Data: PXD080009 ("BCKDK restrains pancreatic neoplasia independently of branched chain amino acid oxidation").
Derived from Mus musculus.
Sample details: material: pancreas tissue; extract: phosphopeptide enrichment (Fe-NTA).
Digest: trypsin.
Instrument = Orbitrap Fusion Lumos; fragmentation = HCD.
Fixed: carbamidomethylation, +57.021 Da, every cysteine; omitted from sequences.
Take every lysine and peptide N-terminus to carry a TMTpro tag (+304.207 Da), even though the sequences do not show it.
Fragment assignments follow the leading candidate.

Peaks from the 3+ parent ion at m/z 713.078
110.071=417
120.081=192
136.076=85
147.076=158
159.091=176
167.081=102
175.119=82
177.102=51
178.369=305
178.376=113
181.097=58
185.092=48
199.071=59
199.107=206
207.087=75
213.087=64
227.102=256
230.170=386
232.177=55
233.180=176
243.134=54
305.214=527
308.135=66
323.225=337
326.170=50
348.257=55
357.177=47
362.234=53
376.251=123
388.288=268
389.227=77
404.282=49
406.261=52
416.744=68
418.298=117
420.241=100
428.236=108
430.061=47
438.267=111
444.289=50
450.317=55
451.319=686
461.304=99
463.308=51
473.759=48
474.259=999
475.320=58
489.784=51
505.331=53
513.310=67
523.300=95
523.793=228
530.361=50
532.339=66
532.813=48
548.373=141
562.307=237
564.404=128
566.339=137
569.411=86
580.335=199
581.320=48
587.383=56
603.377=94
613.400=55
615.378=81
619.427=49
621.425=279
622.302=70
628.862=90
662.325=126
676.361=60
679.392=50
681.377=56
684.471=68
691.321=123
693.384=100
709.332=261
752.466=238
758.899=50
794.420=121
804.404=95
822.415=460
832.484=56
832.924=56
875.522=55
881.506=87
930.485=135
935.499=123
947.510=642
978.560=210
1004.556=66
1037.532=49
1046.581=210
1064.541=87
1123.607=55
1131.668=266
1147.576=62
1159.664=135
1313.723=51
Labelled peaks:
| m/z | ion |
|---|---|
| 451.32 | y1 |
| 564.40 | y2 |
| 621.43 | y3 |
| 752.47 | y4 |
| 881.51 | y5 |
| 978.56 | y6 |
| 489.78 | y6^2 |
| 832.48 | b4 |
| 416.74 | b4^2 |
| 947.51 | b5 |
| 474.26 | b5^2 |
| 1046.58 | b6 |
| 523.79 | b6^2 |
| 1159.66 | b7 |
| 580.34 | b7^2 |
| 628.86 | b8^2 |
| 693.38 | b9^2 |
| 758.90 | b10^2 |
| 930.49 | b5-17 |
| 1131.67 | a7 |
| 305.21 | whole tag |
Suggested sequence: RLEEDVLPEMGIK (0.99)
PTMs: only the fixed ones | Molecular formula: C82[13C]14H163N19[15N]4O28S | Calculated mass: 2136.2110 Da | Cleavages seen: 9 of 12 | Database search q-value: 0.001 | Species: Mus musculus